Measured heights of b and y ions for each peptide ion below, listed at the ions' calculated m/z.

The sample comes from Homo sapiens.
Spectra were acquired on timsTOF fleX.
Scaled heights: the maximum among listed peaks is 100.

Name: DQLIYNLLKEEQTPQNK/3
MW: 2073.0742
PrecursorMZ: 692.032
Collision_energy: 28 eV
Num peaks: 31
244.093 13 b(2)
357.177 35 b(3)
358.190 11 y(6) 2+
422.712 15 y(7) 2+
470.261 20 b(4)
486.267 12 y(4)
551.280 15 y(9) 2+
551.319 6 b(9) 2+
587.315 15 y(5)
607.822 36 y(10) 2+
615.840 14 b(10) 2+
633.324 4 b(5)
664.364 15 y(11) 2+
680.361 25 b(11) 2+
715.373 11 y(6)
721.386 23 y(12) 2+
744.391 11 b(12) 2+
747.367 9 b(6)
794.914 25 b(13) 2+
802.918 69 y(13) 2+
843.441 4 b(14) 2+
844.416 13 y(7)
859.460 49 y(14) 2+
860.451 20 b(7)
907.470 10 b(15) 2+
916.002 100 y(15) 2+
973.458 23 y(8)
973.535 3 b(8)
1101.553 2 y(9)
1101.630 2 b(9)
1359.715 10 b(11)

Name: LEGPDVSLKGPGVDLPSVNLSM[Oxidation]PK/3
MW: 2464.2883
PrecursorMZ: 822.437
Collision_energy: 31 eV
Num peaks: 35
243.134 27 b(2)
478.233 19 y(4)
494.760 100 y(9) 2+
512.235 40 b(5)
551.302 42 y(10) 2+
591.317 34 y(5)
608.816 32 y(11) 2+
611.304 23 b(6)
625.343 27 b(13) 2+
682.856 34 b(14) 2+
698.336 34 b(7)
705.360 27 y(6)
735.387 23 y(14) 2+
739.398 32 b(15) 2+
787.925 11 b(16) 2+
804.428 27 y(7)
811.420 11 b(8)
827.945 30 y(16) 2+
831.441 19 b(17) 2+
884.487 30 y(17) 2+
891.460 25 y(8)
928.003 32 y(18) 2+
937.997 36 b(19) 2+
939.515 10 b(9)
988.513 23 y(9)
994.539 4 b(20) 2+
1083.577 24 y(21) 2+
1101.597 26 y(10)
1111.572 31 b(22) 2+
1112.088 15 y(22) 2+
1176.609 25 y(23) 2+
1216.624 19 y(11)
1249.679 29 b(13)
1364.706 21 b(14)
1477.790 12 b(15)

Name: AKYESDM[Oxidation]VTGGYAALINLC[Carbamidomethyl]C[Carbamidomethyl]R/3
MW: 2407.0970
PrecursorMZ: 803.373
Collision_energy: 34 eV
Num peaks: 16
495.180 53 y(3)
545.778 83 y(9) 2+
578.253 8 b(11) 2+
608.264 32 y(4)
659.785 35 b(12) 2+
695.303 54 b(13) 2+
722.307 71 y(5)
730.822 47 b(14) 2+
787.364 38 b(15) 2+
835.391 100 y(6)
857.907 33 y(15) 2+
940.408 15 b(8)
948.475 30 y(7)
957.469 29 b(18) 2+
1019.513 37 y(8)
1253.613 14 y(10)

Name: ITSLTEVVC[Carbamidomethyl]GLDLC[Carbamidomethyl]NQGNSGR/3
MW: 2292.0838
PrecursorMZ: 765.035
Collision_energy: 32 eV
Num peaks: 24
415.255 37 b(4)
446.688 100 y(8) 2+
490.237 70 y(5)
516.303 18 b(5)
617.286 71 y(11) 2+
618.295 37 y(6)
645.345 36 b(6)
645.796 63 y(12) 2+
725.812 90 y(13) 2+
732.338 57 y(7)
744.414 20 b(7)
775.346 91 y(14) 2+
824.880 55 y(15) 2+
843.482 45 b(8)
889.401 97 y(16) 2+
892.369 11 y(8)
996.467 85 y(18) 2+
1003.513 9 b(9)
1005.453 9 y(9)
1039.983 43 y(19) 2+
1060.534 56 b(10)
1120.480 50 y(10)
1173.618 50 b(11)
1288.645 43 b(12)

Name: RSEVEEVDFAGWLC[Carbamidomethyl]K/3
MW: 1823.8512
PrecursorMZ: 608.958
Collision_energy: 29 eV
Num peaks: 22
307.143 32 y(2)
420.228 35 y(3)
441.221 50 y(7) 2+
472.251 41 b(4)
472.720 38 b(8) 2+
546.254 69 b(9) 2+
601.294 100 b(5)
606.307 23 y(4)
663.328 55 y(5)
703.323 63 b(12) 2+
730.337 36 b(6)
734.365 35 y(6)
829.405 59 b(7)
839.880 23 b(14) 2+
881.434 44 y(7)
944.432 47 b(8)
996.461 49 y(8)
1091.500 13 b(9)
1095.529 31 y(9)
1162.537 15 b(10)
1219.559 16 b(11)
1224.572 33 y(10)

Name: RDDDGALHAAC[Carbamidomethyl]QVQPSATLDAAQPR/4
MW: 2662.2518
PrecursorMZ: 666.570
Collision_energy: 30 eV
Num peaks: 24
387.162 31 b(3)
436.235 5 y(8) 2+
440.699 37 b(8) 2+
471.267 21 y(4)
476.218 44 b(9) 2+
542.305 33 y(5)
559.211 6 b(5)
563.796 47 y(11) 2+
655.781 64 b(12) 2+
657.331 30 y(6)
705.315 100 b(13) 2+
743.332 32 b(7)
769.344 41 b(14) 2+
770.416 30 y(7)
861.387 37 b(16) 2+
871.463 25 y(8)
896.905 28 b(17) 2+
947.429 40 b(18) 2+
1022.465 20 b(10)
1029.532 22 y(10)
1061.484 37 b(20) 2+
1126.585 26 y(11)
1182.496 27 b(11)
1481.771 5 y(14)

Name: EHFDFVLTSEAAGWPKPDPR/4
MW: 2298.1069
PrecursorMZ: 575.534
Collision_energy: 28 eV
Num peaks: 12
272.172 64 y(2)
529.204 15 b(4)
547.791 91 y(10) 2+
655.828 79 y(12) 2+
676.273 100 b(5)
706.352 43 y(13) 2+
762.894 15 y(14) 2+
775.341 90 b(6)
888.425 13 b(7)
952.500 39 y(8)
989.473 76 b(8)
1411.696 13 y(13)